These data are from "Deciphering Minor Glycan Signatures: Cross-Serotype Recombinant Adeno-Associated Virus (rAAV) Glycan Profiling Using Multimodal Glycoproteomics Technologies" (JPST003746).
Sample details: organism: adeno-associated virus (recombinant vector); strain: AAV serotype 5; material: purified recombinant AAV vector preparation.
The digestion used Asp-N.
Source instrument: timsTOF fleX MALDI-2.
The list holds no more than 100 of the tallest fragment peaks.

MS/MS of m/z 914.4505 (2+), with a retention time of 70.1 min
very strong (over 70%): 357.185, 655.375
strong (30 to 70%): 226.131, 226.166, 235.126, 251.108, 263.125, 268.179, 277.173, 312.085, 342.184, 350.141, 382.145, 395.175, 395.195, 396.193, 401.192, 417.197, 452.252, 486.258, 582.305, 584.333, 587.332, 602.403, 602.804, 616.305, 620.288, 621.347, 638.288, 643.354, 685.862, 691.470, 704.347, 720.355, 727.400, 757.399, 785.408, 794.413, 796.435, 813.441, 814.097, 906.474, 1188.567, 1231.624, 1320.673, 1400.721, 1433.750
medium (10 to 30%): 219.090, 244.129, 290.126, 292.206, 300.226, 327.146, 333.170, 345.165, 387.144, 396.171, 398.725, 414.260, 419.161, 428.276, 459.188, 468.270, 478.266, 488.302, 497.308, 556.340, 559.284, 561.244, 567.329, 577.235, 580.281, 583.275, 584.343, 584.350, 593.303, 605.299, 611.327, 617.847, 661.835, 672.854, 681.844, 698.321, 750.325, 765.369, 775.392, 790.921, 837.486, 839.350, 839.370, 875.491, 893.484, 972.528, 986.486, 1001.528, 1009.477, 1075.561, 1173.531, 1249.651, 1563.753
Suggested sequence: DIQKVAGTWYSLAM(ox)AAS (0.90)
Mods: oxidation on M14
Calculated mass: 1826.8873 Da
Mass error: -0.5 ppm
Cleavages seen: 5 of 16
Measured neutral mass: 1826.886 Da
Residues the ladder does not order: D1-V5, G7-T8, W9-L12, M14-S17
What each peak is: b5 at 584.343, b11-H2O(2+) at 616.305, b6 at 655.375, b12-H2O(2+) at 672.854, b12(2+) at 681.844, b8-NH3 at 796.435, b8 at 813.441, y11 at 1173.531, b11-H2O at 1231.624, b13 at 1433.750, b14-NH3 at 1563.753